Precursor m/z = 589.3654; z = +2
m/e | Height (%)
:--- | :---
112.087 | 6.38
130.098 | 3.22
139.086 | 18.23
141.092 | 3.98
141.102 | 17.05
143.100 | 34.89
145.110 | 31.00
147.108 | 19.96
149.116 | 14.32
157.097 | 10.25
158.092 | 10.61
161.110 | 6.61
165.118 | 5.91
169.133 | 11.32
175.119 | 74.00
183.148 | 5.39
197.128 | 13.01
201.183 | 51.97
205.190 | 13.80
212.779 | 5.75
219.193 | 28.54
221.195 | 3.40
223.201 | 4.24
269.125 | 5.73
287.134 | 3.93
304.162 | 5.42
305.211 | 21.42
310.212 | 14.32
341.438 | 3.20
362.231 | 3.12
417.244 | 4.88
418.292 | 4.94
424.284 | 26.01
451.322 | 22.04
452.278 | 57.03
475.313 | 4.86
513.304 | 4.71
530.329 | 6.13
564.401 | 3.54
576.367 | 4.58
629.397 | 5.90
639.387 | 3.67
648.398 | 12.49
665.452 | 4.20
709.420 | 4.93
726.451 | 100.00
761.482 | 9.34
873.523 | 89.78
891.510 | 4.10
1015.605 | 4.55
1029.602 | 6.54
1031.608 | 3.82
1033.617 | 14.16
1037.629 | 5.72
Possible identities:
- [iTRAQ8plex]-FPVLLER | 99%
PTMs: an iTRAQ 8-plex tag on the N-terminus; Chemical formula: C49[13C]7H92N13[15N]O13; Error: -0.9 ppm; Bonds covered: 6 of 6; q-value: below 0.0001; Observed mass: 1176.716 Da; Residues whose order the peaks leave open: none
Assigned peaks: y6 = 726.451, y1 = 175.119, b1 = 452.278, a1 = 424.284, tag ion = 305.211, int PVL = 310.212, b3 = 648.398, y1-NH3 = 158.092, b4 = 761.482, imm. R-NH3 = 112.087, y4 = 530.329, y5 = 629.397, y2 = 304.162, y6-NH3 = 709.420, y3 = 417.244, y4-NH3 = 513.304, y2-NH3 = 287.134

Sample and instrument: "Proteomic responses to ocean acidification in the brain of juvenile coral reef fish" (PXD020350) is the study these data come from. The sample was obtained from Acanthochromis polyacanthus. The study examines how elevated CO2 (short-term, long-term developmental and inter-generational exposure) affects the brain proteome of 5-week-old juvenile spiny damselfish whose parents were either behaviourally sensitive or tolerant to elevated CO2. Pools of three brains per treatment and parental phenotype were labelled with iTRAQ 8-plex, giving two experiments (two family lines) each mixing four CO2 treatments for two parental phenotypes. Sample details: material: whole brain; time: juvenile, 5 weeks old; extract: protein, tryptic peptides, SCX fractionated; mixed channels: control and elevated CO2 (short-term, long-term, inter-generational) for sensitive and tolerant parental phenotypes. Proteins were proteolysed with trypsin. Instrument | Q Exactive HF.